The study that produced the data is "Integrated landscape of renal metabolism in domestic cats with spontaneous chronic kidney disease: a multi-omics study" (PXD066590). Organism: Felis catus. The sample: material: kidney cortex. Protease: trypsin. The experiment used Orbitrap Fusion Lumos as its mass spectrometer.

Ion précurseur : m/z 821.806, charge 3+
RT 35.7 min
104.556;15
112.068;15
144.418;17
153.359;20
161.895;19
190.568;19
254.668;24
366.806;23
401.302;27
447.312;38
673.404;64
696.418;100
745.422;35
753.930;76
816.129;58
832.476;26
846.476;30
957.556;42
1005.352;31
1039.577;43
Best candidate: [TMT6plex]-RPLRPQVVTDDGQVPEAK[TMT6plex]
ID confidence: 90%
Other possibilities: none
PTMs: a TMT 6/10/11-plex tag on the N-terminus and a TMT 6/10/11-plex tag on K18
Molecular formula: C102[13C]8H185N29[15N]2O32
Backbone bonds with an ion: 6 of 17
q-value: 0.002
From protein: Adipocyte plasma membrane-associated protein (APMAP, A0ABI7VY13)
Position in protein: 83-100
Peak identities: 696.418 is b10++, 753.930 is b11++, 673.404 is y4, 816.129 is parent-NH3+++, 1039.577 is y17++, 957.556 is y7, 447.312 is y2, 745.422 is b11-NH3++, 846.476 is b13++